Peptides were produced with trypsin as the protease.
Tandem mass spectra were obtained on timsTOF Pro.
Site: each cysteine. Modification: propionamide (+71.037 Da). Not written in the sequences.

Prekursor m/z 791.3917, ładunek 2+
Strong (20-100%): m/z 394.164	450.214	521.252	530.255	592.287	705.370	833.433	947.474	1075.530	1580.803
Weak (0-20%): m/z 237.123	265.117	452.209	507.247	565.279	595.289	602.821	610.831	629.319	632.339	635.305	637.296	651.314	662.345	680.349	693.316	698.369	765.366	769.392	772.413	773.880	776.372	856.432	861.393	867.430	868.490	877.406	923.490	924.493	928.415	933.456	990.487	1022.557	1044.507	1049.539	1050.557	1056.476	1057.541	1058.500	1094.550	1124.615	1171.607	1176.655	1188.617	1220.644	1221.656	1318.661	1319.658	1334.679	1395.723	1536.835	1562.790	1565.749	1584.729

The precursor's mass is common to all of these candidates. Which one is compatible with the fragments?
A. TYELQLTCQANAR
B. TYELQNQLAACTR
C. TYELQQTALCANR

The answer is TYELQNQLAACTR, option B.

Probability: 99%
Marked peaks: 947.474 y8; 1075.530 y9; 592.287 y5; 705.370 y6; 521.252 y4; 394.164 b3; 833.433 y7; 450.214 y3; 237.123 a2; 507.247 b4; 990.487 b8; 1188.617 y10; 635.305 b5; 265.117 b2; 1058.500 y9-NH3; 1044.507 b9-NH3; 877.406 b7; 1171.607 y10-NH3